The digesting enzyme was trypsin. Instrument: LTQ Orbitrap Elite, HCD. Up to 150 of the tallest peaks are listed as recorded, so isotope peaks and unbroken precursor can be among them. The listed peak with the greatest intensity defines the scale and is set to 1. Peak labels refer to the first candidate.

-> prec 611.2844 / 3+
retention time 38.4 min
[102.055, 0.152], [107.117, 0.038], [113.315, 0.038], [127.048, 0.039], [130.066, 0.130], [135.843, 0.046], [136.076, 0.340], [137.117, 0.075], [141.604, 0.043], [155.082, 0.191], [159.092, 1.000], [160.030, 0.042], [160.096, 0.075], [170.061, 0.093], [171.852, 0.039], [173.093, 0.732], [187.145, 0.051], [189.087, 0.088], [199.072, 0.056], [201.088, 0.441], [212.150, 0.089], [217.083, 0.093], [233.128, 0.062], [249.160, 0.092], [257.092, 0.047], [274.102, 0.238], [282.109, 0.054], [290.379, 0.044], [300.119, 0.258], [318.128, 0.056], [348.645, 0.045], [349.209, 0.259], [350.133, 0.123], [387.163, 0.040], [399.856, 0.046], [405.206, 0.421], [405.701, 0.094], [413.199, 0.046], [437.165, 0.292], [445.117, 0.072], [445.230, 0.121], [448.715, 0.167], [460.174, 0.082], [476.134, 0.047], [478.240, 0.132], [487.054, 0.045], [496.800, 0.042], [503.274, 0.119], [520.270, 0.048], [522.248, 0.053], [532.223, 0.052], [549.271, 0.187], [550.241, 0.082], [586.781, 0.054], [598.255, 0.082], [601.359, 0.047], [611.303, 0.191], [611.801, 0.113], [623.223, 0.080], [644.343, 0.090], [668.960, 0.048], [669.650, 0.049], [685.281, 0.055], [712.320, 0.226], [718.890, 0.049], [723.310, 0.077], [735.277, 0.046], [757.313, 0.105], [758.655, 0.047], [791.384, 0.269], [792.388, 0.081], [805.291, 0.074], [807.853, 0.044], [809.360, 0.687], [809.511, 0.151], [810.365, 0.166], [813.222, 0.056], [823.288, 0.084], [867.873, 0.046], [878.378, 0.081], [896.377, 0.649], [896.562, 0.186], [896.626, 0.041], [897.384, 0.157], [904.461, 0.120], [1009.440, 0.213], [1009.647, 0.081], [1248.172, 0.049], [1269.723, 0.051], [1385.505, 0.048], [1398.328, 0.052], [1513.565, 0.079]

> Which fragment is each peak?
102.055  E immonium
136.076  Y immonium
137.117  y1-H2O
159.092  W immonium
160.096  W immonium iso1
173.093  a2
201.088  b2
212.150  y2
274.102  int. SGE
349.209  y3
350.133  int. GEY
387.163  b3
405.206  y7^2
405.701  y7^2 iso1
437.165  int. SGEY
448.715  y8^2
460.174  int. EWSG
478.240  y4
549.271  y5
586.781  y10^2
598.255  int. PYAEH
712.320  y6
723.310  y13^2
791.384  y7-H2O
792.388  y7-H2O iso1
805.291  b7-H2O
807.853  y14-NH3^2
823.288  b7

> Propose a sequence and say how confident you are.
AEWSGEYISPYAEHGK(+8.01), 0.99